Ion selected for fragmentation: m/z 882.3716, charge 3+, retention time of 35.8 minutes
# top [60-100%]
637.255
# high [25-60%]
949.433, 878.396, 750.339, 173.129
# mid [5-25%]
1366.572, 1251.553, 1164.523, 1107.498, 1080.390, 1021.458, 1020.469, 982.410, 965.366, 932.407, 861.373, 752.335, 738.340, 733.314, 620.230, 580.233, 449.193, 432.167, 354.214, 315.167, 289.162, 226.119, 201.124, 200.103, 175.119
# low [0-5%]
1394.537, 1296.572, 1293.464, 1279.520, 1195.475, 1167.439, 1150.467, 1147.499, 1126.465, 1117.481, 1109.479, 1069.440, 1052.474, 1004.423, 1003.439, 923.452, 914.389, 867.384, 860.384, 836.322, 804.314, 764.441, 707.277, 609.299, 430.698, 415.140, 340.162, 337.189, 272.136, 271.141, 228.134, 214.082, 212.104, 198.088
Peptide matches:
* SLNPQKS[Phospho]GEEEDSGSAAQLGMC[Carbamidomethyl]NR (0.99)
Calculated monoisotopic mass: 2644.0895 Da; Error: +1.3 ppm; Matched intensity: 82%; Backbone bonds with an ion: 16 of 23; From protein: Huntingtin (Htt, P42859); Organism: Mus musculus; Observed mass: 2644.093 Da; Stretches of unproven order: S1-L2, P4-E10
Peak labels:
mz,ion
173.13,a2
175.12,y1
200.10,internal-AQ
201.12,b2
212.10,internal-NP
226.12,internal-PQ
228.13,internal-LN
271.14,internal-AAQ
272.14,y2-NH3
289.16,y2
315.17,b3
340.16,internal-NPQ
354.21,internal-PQK
432.17,y3-NH3
449.19,y3
580.23,y4
620.23,y5-NH3
637.26,y5
707.28,internal-PQKS[Phospho]GE
733.31,y6-NH3
750.34,y6
804.31,b15-H2O 2+
861.37,y7-NH3
878.40,y7
923.45,b9-H3PO4
932.41,y8-NH3
949.43,y8
1020.47,y9
1107.50,y10
1147.50,y11-NH3
1150.47,b10
1164.52,y11
1251.55,y12
1279.52,b11
1296.57,b12-H3PO4
1366.57,y13
1394.54,b12

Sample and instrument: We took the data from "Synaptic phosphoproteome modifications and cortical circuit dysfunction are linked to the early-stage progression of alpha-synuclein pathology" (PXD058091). The sample was prepared from Mus musculus. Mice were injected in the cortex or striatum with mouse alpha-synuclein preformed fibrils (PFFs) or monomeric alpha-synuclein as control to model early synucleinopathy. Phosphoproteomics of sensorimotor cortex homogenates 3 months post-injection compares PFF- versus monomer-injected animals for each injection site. The sample: strain: C57; material: sensorimotor cortex homogenate; treatment: alpha-synuclein preformed fibrils; time: 3 months post-injection; extract: phosphopeptide enrichment (PolyMAC). Cleaved with trypsin. MS instrument: Orbitrap Fusion Lumos | fragmentation: HCD.